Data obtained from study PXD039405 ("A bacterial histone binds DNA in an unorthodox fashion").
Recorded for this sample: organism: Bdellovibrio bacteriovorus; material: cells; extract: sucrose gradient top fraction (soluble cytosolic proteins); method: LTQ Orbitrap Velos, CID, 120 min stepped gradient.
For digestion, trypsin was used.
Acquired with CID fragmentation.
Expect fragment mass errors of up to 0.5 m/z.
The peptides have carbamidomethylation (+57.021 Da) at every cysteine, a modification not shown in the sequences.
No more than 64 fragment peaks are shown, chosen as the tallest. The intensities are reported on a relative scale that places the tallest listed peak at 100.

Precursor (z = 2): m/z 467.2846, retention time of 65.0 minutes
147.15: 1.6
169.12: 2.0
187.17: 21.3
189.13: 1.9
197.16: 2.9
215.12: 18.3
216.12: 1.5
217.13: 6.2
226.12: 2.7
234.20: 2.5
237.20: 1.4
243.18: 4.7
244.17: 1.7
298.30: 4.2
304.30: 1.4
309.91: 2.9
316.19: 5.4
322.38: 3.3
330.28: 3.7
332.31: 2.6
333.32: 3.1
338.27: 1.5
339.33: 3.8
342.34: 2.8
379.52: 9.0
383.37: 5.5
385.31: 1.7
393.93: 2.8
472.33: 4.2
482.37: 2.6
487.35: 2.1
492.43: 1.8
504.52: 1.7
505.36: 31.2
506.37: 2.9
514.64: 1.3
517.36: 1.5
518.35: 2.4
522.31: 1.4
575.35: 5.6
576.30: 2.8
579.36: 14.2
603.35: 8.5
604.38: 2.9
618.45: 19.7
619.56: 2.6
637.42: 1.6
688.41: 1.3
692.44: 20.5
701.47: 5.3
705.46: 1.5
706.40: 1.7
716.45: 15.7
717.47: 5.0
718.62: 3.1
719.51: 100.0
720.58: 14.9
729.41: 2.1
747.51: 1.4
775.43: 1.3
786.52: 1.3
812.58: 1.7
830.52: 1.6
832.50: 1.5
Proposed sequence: TLTIATVSK
Posterior probability: 0.99
PTMs: none
Molecular formula: C41H76N10O14
Mass error: +0.4 ppm
Neutral mass: 932.555 Da
Fragment ions:
187.17 → a2
197.16 → b2-H2O
215.12 → b2
217.13 → y2-NH3
234.20 → y2
298.30 → b3-H2O
309.91 → y6²⁺
333.32 → y3
472.33 → a5
482.37 → b5-H2O
487.35 → y5-H2O
505.36 → y5
506.37 → y5 isotope
618.45 → y6
619.56 → y6 isotope
701.47 → y7-H2O
719.51 → y7
720.58 → y7 isotope